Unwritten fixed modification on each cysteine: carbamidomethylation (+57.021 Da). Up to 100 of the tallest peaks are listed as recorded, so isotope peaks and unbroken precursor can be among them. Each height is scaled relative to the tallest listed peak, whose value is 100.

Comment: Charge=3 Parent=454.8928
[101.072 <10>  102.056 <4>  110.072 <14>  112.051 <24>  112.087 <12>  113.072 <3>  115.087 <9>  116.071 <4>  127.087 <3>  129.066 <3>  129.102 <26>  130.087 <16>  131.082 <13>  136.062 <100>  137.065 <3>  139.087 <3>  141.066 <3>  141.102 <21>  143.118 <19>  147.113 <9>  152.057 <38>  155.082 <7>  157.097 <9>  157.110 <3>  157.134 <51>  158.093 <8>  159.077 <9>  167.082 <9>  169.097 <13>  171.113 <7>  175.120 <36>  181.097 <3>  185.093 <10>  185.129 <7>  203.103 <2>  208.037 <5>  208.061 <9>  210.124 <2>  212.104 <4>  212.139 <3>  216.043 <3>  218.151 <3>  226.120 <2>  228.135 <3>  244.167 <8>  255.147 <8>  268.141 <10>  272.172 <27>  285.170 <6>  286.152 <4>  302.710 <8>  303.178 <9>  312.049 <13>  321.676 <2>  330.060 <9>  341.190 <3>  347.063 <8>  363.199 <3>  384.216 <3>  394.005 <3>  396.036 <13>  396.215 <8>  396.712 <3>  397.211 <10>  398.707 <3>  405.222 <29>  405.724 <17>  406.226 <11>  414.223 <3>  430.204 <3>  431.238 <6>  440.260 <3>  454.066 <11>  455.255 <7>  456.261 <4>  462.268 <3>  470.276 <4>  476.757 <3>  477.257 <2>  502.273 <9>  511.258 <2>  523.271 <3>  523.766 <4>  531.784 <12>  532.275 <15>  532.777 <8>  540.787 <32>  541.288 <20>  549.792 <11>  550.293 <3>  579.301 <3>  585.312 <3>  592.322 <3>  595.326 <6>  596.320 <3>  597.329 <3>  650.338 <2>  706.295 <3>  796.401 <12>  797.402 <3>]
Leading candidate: AIQRPNT[Phospho]AQGAR
Match confidence: near certain, 99%
Chemical formula: C52H92N21O20P; Precursor mass error: +0.0 ppm; Intensity explained: 25%; Precursor neutral mass: 1361.657 Da; Residues the ladder does not order: A1-I2, Q3-T7, G10-A11
Assigned peaks:
mz,ion
101.072,imm. Q
112.087,imm. R-NH3
157.110,y1-H2O
157.134,a2
158.093,y1-NH3
175.120,y1
185.129,b2
285.170,y3-H2O
286.152,y3-NH3
303.178,y3
398.707,y8-H3PO4++
431.238,y4
476.757,y9-H3PO4++
477.257,y9-H3PO4++ iso1
502.273,y5
540.787,y10-H3PO4++
541.288,y10-H3PO4++ iso1
585.312,y6-H3PO4
597.329,y11-H3PO4++
796.401,y8-H3PO4
797.402,y8-H3PO4 iso1

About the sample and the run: The biological material was derived from Neurospora crassa. Instrument for these spectra: Q Exactive.